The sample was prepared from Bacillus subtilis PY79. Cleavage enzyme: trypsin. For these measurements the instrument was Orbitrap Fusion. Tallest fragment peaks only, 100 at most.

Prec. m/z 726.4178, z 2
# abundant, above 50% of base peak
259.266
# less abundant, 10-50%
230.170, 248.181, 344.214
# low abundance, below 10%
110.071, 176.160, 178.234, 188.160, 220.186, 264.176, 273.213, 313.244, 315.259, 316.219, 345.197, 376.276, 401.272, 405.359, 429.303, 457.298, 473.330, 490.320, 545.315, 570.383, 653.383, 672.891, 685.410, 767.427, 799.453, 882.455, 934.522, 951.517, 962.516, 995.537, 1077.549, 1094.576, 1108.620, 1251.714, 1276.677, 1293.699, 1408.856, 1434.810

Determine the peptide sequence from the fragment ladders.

Precursor m/z = 726.4178, charge = 2+, neutral mass = 1450.821 Da.

In the y series, reading runs from the C-terminus and begins at water plus a proton (19.018):
y1 376.276: +357.258 = K(+229.16)
y2 490.320: +114.044 = N
y3 653.383: +163.063 = Y
y4 767.427: +114.044 = N
y5 882.455: +115.028 = D
y6 995.537: +113.082 = L/I
y7 1108.620: +113.083 = L/I
Going from the last y ion to the whole peptide (MH+): 343.21 = N with the terminal +229.16

Reading from the N-terminal end, the b series starts at a proton (1.007):
b1 344.214: +343.207 = N with the terminal +229.16
b2 457.298: +113.084 = L/I
b3 570.383: +113.085 = L/I
b4 685.410: +115.027 = D
b5 799.453: +114.043 = N
b6 962.516: +163.063 = Y
Final b -> MH+ less water: 471.30 = a gap consistent with K(+229.16) + N

The assignment is (tmt)-NLLDNYNK(tmt), and calculation gives its mass as 1450.819 Da. The masses do not tell L from I, so that choice is not read from the ladders.

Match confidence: 99%
Fragment annotation: [(230.170, "whole tag"), (316.219, "a1"), (344.214, "b1"), (376.276, "y1"), (429.303, "a2"), (457.298, "b2"), (490.320, "y2"), (570.383, "b3"), (653.383, "y3"), (685.410, "b4"), (767.427, "y4"), (799.453, "b5"), (882.455, "y5"), (934.522, "a6"), (962.516, "b6"), (995.537, "y6"), (1108.620, "y7")]